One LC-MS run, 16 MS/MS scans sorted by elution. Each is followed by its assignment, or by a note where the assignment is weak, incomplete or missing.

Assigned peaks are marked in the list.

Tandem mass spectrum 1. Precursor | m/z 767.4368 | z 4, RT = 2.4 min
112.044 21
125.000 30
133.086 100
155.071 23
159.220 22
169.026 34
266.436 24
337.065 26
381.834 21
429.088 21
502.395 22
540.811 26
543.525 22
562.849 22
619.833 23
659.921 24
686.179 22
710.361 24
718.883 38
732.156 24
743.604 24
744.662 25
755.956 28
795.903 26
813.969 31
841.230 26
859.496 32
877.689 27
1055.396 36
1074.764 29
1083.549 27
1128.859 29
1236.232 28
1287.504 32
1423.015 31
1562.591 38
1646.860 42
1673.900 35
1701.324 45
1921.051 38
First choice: not identified

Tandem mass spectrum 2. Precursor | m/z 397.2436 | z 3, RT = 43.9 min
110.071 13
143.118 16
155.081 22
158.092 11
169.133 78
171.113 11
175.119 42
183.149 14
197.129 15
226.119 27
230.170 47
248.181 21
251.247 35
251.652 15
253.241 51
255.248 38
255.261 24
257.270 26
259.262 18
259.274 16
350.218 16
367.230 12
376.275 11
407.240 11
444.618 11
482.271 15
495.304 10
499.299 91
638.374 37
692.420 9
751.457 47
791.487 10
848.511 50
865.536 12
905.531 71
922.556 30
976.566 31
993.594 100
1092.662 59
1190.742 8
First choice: none found

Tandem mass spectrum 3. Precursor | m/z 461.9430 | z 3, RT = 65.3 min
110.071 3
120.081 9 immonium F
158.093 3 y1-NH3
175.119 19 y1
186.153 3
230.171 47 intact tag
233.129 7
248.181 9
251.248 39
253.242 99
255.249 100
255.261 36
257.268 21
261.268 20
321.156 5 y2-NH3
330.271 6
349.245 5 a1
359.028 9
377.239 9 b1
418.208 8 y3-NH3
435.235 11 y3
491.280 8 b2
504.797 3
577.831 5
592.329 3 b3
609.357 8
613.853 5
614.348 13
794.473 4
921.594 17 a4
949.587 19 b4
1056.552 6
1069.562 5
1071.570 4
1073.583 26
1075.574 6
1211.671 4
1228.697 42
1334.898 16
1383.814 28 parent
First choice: [TMT6plex]-FNTK[TMT6plex]PYR
Assignment confidence: probable
PTMs: a TMT 6/10/11-plex tag on the N-terminus and a TMT 6/10/11-plex tag on K4
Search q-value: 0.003
Protein's organism: Cyprinodon variegatus

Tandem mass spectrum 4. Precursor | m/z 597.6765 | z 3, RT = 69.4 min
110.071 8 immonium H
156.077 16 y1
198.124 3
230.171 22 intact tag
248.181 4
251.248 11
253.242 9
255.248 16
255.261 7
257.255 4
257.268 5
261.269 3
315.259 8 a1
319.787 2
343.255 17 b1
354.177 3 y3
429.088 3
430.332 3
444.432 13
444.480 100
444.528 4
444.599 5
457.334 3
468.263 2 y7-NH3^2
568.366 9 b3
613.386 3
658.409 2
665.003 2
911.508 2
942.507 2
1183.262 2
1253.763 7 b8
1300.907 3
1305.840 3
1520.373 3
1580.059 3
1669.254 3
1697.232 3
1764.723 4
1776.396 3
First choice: [TMT6plex]-LPQPSSGK[TMT6plex]PSPTH
Assignment confidence: likely

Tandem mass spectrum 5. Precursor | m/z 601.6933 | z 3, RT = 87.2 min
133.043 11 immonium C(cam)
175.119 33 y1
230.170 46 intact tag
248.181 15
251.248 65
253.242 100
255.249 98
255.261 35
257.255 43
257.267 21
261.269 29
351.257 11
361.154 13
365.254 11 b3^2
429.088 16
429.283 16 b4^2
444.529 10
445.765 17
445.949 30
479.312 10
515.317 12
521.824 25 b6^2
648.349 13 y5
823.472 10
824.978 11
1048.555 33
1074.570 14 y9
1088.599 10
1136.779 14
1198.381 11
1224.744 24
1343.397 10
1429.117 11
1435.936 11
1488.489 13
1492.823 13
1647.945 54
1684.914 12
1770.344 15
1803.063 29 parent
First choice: [TMT6plex]-K[TMT6plex]AAQQGIC[Carbamidomethyl]SILR
Assignment confidence: likely

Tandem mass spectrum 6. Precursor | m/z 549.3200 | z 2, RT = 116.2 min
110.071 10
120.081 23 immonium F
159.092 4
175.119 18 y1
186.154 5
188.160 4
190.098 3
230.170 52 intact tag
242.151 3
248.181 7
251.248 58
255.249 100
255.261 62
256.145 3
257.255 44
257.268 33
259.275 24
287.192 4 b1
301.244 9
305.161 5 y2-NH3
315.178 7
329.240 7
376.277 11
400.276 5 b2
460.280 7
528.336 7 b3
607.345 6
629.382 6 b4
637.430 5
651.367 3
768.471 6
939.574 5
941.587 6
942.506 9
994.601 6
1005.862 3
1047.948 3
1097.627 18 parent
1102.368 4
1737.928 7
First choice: [TMT6plex]-GLQTFFR
Assignment confidence: possible

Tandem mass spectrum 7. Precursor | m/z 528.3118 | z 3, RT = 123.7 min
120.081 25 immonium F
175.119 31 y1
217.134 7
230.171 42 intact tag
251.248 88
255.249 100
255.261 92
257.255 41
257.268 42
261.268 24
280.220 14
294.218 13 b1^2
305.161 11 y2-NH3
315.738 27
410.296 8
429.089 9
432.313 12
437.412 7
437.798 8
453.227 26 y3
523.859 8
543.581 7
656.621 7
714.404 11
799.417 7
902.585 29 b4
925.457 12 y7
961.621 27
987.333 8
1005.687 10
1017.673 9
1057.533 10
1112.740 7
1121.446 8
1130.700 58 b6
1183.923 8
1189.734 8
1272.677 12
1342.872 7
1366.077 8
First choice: [TMT6plex]-K[TMT6plex]APFIDMFR
Assignment confidence: likely

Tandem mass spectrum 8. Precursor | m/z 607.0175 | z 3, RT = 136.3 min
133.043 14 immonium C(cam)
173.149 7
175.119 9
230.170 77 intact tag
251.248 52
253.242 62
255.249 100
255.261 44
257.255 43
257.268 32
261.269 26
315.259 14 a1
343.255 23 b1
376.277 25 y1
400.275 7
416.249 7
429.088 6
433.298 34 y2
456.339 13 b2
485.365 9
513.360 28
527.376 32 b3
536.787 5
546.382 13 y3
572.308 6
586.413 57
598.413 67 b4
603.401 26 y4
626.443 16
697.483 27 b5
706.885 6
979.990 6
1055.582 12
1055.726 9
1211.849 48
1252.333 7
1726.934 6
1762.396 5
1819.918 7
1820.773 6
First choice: [TMT6plex]-LIAAVC[Carbamidomethyl]NNMGLGK[TMT6plex]
Assignment confidence: confident
PTMs: a TMT 6/10/11-plex tag on the N-terminus, carbamidomethylation on C6 and a TMT 6/10/11-plex tag on K13
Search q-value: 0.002
Protein's organism: Cyprinodon variegatus

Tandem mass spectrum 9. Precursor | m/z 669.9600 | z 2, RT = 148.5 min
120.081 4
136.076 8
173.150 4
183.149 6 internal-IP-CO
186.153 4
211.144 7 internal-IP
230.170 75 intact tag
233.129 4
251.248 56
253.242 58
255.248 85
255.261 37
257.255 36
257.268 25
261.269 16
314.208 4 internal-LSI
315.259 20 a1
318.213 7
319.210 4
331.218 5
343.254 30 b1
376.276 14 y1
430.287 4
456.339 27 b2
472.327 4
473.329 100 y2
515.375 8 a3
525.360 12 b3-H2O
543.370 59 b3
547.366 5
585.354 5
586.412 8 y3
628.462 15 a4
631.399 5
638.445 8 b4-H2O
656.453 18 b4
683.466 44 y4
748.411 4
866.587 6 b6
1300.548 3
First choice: [TMT6plex]-LLSIPLPK[TMT6plex]
Assignment confidence: confident
PTMs: a TMT 6/10/11-plex tag on the N-terminus and a TMT 6/10/11-plex tag on K8
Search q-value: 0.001

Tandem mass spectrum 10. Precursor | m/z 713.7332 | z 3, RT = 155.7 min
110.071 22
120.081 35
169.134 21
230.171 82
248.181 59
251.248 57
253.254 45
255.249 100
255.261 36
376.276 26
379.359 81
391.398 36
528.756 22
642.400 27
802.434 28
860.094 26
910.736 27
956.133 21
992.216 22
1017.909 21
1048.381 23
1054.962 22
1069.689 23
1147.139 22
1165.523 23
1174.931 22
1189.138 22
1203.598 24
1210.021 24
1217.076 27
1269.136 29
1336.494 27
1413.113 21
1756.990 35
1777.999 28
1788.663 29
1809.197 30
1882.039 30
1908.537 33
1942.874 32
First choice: no reliable match

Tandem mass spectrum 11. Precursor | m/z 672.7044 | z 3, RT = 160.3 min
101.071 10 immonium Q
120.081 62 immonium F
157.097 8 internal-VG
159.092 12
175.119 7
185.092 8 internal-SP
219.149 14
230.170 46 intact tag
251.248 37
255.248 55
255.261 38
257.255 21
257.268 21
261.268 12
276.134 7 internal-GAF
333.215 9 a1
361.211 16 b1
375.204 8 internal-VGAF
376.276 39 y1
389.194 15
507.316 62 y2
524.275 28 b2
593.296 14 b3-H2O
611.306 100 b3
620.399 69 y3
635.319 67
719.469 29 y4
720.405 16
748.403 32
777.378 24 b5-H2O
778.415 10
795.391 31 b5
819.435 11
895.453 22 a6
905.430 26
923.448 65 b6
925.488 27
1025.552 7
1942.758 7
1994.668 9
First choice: [TMT6plex]-MYSPSQVGAFVLMK[TMT6plex]
Assignment confidence: probable
PTMs: a TMT 6/10/11-plex tag on the N-terminus and a TMT 6/10/11-plex tag on K14
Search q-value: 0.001
Likely also present: [TMT6plex]-SSSSGIAATVFGATGFLGR, charge 3, m/z 672.36; its peaks: 175.119 -> y1; 635.319 -> b5; 748.403 -> b6; 778.415 -> y8; 819.435 -> b7; 925.488 -> y9

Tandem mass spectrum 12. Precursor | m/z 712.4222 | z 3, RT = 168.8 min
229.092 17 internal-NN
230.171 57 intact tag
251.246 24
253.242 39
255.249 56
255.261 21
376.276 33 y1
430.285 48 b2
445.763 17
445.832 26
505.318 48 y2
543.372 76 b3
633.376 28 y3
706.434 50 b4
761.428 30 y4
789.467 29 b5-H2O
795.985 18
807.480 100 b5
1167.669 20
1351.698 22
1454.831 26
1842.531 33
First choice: [TMT6plex]-TVLYTINNLLQQEK[TMT6plex]
Assignment confidence: confident
PTMs: a TMT 6/10/11-plex tag on the N-terminus and a TMT 6/10/11-plex tag on K14
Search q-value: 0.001
Protein's organism: Cyprinodon variegatus

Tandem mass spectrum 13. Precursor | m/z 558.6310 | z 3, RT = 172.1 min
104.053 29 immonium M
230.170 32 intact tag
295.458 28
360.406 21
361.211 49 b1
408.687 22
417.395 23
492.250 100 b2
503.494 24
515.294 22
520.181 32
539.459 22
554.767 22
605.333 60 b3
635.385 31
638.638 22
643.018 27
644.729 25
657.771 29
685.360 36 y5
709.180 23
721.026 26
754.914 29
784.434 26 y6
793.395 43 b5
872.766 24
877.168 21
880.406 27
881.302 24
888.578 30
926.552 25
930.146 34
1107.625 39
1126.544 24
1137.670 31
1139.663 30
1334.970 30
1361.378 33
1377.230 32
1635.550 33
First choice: [TMT6plex]-MMLMGPVTVYFR
Assignment confidence: probable
PTMs: a TMT 6/10/11-plex tag on the N-terminus
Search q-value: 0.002
Protein's organism: Cyprinodon variegatus

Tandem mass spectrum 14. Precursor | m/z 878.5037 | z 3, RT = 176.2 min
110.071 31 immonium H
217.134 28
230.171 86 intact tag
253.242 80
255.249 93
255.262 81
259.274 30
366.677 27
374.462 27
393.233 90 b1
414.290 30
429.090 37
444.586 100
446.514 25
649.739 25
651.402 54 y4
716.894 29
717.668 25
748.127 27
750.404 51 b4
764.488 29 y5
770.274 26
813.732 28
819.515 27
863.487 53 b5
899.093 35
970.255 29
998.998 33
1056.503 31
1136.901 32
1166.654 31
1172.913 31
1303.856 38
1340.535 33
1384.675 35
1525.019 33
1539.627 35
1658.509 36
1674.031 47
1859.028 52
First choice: [TMT6plex]-YPPYIPSSIPFLGHAIAFGK[TMT6plex]
Assignment confidence: probable
PTMs: a TMT 6/10/11-plex tag on the N-terminus and a TMT 6/10/11-plex tag on K20
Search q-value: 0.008
Protein's organism: Cyprinodon variegatus

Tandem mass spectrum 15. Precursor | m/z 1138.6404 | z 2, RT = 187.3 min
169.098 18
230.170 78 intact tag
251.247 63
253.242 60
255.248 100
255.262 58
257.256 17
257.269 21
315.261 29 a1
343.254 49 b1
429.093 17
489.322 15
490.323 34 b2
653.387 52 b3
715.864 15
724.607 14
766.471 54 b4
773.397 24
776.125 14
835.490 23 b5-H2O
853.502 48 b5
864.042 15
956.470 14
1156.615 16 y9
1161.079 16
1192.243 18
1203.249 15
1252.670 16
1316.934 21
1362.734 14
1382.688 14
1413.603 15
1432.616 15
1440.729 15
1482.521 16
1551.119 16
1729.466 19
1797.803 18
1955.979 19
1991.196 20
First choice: [TMT6plex]-LFYLSVPAFAYAGAAEK[TMT6plex]
Assignment confidence: likely

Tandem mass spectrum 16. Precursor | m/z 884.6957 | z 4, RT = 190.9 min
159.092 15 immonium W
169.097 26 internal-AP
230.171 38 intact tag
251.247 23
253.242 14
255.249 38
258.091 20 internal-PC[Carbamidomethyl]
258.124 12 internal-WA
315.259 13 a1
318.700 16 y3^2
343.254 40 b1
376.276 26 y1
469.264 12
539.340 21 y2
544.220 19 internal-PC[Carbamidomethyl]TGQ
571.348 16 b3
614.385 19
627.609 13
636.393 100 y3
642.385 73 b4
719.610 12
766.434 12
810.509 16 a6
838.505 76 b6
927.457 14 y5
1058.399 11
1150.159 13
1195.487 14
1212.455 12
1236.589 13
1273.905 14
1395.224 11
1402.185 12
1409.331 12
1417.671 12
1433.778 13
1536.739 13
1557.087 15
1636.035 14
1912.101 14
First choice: [TMT6plex]-LPMAPVPC[Carbamidomethyl]TGQPAIWAFDPSSGVC[Carbamidomethyl]MPYK[TMT6plex]
Assignment confidence: probable
PTMs: a TMT 6/10/11-plex tag on the N-terminus, carbamidomethylation on C8, carbamidomethylation on C24 and a TMT 6/10/11-plex tag on K28
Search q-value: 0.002
Protein's organism: Cyprinodon variegatus

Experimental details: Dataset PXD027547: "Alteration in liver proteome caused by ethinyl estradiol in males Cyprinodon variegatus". Taxon: Cyprinodon variegatus. The sample: run type: fraction series; material: liver; sex: male; TMT mix: 5 ethinyl estradiol 100 ng/L pools and 5 solvent control (DMSO) pools; time: 7 days exposure. Proteins were subjected to digestion with trypsin. The data come from LTQ Orbitrap Elite.